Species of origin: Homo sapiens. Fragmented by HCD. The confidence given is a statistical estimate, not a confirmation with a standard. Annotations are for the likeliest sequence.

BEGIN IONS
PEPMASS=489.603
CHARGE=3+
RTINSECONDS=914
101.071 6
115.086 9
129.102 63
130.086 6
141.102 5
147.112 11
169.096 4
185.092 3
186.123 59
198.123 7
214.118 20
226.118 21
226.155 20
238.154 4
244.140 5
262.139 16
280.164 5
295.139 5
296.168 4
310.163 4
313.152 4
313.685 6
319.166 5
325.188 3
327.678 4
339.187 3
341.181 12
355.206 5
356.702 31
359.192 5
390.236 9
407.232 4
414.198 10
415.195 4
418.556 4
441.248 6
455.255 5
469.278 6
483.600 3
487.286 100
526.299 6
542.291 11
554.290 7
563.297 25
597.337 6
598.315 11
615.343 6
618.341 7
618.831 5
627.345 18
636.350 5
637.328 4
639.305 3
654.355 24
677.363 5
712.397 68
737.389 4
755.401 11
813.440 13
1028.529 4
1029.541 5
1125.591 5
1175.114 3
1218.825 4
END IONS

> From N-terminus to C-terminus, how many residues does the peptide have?
13 residues in total.

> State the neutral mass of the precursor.
1465.787 Da, the result of (m/z minus 1.00728) times 3.

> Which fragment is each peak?
147.112  y1 +K
262.139  y2 +D
390.236  y3 +K
487.286  y4 +P
615.343  y5 +Q
712.397  y6 +P
356.702  y6++
813.440  y7 +T
1028.529  y9 +SQ
1125.591  y10 +P
563.297  y10++
627.345  y11++ +K
214.118  b2 +NV
526.299  b5 +KPS
654.355  b6 +Q
327.678  b6++
755.401  b7 +T
129.102  y1-H2O
130.086  y1-NH3
469.278  y4-H2O
597.337  y5-H2O
598.315  y5-NH3
554.290  y10-H2O++
618.341  y11-H2O++
618.831  y11-NH3++
325.188  b3-NH3
636.350  b6-H2O
637.328  b6-NH3
319.166  b6-NH3++
737.389  b7-H2O
186.123  a2
483.600  precursor-H2O+++
185.092  internal PS
198.123  internal PQ-CO
226.118  internal PQ
226.155  internal KP
295.139  internal PSQ-H2O
313.152  internal PSQ
341.181  internal PKD
414.198  internal PSQT
441.248  internal KPSQ
639.305  internal PSQTPQ
101.071  imm(Q)
1029.541  y9 13C

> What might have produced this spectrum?
NVKPSQTPQPKDK (0.99)

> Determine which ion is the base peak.
m/z 487.286 is due to y4, that is, the last 4 residues (PKDK), charge 1+.